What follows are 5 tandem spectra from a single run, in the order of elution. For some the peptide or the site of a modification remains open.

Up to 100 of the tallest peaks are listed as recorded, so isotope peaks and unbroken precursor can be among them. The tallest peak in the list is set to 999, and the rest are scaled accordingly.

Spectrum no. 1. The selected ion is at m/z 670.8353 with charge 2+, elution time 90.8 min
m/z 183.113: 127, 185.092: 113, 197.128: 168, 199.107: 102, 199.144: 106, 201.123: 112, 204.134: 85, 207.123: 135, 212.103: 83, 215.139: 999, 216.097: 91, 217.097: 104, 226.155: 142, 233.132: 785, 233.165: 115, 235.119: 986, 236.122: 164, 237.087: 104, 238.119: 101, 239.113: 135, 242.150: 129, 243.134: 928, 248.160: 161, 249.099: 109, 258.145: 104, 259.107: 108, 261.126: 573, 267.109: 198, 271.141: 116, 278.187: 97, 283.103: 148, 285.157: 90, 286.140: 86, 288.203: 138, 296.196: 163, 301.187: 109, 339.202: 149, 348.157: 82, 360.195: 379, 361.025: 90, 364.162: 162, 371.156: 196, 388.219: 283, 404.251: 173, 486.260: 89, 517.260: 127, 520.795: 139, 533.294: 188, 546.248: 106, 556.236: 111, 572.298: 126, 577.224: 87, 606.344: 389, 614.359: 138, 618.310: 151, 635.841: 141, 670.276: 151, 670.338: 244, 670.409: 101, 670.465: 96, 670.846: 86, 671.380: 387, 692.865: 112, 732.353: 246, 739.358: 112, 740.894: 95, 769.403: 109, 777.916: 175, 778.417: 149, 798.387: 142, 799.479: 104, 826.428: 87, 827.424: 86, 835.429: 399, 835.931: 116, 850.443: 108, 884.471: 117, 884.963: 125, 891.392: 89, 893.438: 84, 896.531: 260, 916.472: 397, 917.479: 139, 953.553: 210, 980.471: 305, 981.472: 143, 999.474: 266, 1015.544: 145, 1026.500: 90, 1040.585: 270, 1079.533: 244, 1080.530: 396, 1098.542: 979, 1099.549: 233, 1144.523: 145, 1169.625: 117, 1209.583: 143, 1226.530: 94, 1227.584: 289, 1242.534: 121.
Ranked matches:
1. IEVN[Ammonia-loss]GLNTESGPK - leaning
Precursor neutral mass: 1339.656 Da
Interpreted peaks:
215.139 a2
226.155 y2-H2O
243.134 b2
285.157 int. GLN
301.187 y3
371.156 int. ESGP
388.219 y4
517.260 y5
618.310 y6
732.353 y7
999.474 y10
1080.530 y11-H2O
1098.542 y11
1099.549 y11 isotope
1209.583 y12-H2O
1227.584 y12

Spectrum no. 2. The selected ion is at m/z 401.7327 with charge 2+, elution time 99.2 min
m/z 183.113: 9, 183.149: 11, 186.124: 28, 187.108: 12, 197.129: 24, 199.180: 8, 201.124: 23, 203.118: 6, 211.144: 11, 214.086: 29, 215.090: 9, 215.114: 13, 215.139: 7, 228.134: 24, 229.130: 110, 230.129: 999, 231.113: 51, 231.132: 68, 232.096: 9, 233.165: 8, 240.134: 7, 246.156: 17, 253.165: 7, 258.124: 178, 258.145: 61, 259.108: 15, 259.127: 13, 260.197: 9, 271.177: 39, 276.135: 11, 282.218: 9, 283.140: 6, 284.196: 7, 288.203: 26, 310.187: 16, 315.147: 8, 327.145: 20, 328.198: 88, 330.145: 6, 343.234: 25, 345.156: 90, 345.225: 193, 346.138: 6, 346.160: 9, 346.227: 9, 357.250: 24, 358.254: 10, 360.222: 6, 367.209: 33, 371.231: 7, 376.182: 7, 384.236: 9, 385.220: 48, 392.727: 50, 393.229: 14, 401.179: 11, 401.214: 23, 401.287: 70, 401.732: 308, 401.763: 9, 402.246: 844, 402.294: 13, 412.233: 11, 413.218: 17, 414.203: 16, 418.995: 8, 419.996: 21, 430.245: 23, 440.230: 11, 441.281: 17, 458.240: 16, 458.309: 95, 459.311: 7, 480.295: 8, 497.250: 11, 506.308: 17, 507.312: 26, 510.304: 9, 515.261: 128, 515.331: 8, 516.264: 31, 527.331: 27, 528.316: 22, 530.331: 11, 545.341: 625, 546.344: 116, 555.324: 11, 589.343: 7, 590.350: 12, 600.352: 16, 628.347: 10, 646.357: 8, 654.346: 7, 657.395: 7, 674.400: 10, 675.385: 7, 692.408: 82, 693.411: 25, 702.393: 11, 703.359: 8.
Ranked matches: unidentified
Precursor neutral mass: 801.451 Da

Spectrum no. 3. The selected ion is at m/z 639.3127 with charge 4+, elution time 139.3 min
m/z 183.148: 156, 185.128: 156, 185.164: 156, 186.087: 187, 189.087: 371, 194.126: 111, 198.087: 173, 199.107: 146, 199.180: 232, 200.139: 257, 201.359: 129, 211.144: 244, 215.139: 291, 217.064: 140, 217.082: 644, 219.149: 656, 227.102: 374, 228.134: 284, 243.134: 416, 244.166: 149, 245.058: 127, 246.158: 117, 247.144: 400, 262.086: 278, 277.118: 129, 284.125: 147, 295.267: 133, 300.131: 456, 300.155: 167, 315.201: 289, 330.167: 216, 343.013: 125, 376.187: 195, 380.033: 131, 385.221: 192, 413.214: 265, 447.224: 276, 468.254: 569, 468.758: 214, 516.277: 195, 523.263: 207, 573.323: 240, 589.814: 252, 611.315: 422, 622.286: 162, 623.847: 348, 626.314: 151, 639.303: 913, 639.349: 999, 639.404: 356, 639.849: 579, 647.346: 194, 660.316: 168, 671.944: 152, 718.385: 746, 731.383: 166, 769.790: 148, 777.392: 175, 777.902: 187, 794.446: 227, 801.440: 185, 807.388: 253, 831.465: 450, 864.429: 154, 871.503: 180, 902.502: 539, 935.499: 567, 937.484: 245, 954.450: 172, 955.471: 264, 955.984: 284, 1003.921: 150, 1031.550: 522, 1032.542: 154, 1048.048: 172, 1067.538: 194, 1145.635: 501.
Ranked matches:
1. M[Oxidation]NTPAIN[Deamidated]LETEKQLFFHNYAR - leaning
2. M[Oxidation]NTPAINLETEKQ[Deamidated]LFFHNYAR - doubtful
These differ only in where the modification sits.
Precursor neutral mass: 2553.222 Da
Interpreted peaks (best match):
198.087 b2-CH4SO
245.058 b2-NH3
246.158 y2
262.086 b2
523.263 y4
660.316 y5
731.383 y18^3
777.392 y12^2
807.388 y6
954.450 y7
955.984 y15^2
1048.048 y17^2
1067.538 y8

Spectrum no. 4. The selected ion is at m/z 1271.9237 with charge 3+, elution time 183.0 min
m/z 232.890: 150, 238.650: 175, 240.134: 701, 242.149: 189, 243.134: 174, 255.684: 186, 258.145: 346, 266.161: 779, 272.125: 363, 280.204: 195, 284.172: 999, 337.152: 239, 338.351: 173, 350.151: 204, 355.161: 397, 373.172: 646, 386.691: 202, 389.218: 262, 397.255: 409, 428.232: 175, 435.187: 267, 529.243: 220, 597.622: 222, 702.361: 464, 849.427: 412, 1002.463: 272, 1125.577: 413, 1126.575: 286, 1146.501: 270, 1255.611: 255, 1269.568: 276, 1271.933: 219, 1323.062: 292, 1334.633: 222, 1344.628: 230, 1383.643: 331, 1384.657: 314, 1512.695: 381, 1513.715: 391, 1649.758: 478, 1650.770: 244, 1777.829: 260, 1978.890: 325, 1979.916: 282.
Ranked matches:
1. EKDYSTFQFLQWYVAEQHEEEYLFSSMLHK picked at isotope +1 - leaning
Precursor neutral mass: 3812.749 Da (M+1 peak)
Interpreted peaks:
240.134 b2-H2O
242.149 int. LQ
258.145 b2
266.161 y2-H2O
284.172 y2
350.151 int. WY
355.161 b3-H2O
373.172 b3
389.218 int. QFL
397.255 y3
428.232 int. LQW
702.361 y6
849.427 y7
1125.577 y9
1126.575 y9 isotope
1146.501 b9
1383.643 y11
1384.657 y11 isotope
1512.695 y12
1649.758 y13
1650.770 y13 isotope
1777.829 y14

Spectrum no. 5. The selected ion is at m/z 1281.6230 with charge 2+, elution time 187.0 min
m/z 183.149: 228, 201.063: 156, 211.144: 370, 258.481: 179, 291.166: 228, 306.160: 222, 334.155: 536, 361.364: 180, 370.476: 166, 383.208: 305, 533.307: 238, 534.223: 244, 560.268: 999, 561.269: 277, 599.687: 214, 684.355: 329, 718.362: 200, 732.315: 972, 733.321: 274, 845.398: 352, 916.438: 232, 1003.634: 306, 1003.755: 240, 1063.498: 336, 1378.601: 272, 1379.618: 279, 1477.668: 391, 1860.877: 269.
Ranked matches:
1. FWGTPLPVWVAEDFAIGDGPDSGK picked at isotope +1 - fairly confident
Mods: none; Share of listed intensity explained: 70%; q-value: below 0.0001; From protein: Isoleucine--tRNA ligase (ileS, Q8KFL5); Residues: 464-487; Organism: Chlorobaculum tepidum; Precursor neutral mass: 2561.231 Da (M+1 peak)
Interpreted peaks:
183.149 int. PL-CO
211.144 int. PL
291.166 y3
306.160 a2
334.155 b2
383.208 int. PVW
560.268 y6
561.269 y6 isotope
684.355 b6-H2O
732.315 y8
733.321 y8 isotope
845.398 y9
916.438 y10
1063.498 y11
1378.601 y14
1477.668 y15

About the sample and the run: The sample was taken from Chlorobaculum tepidum TLS. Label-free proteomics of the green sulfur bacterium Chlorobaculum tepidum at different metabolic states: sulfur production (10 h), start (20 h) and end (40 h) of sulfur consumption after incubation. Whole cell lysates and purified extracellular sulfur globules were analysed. Sample details: material: whole cell lysate; time: 40 hours post incubation. Protein digestion was performed with trypsin. Ion dissociation was performed by HCD.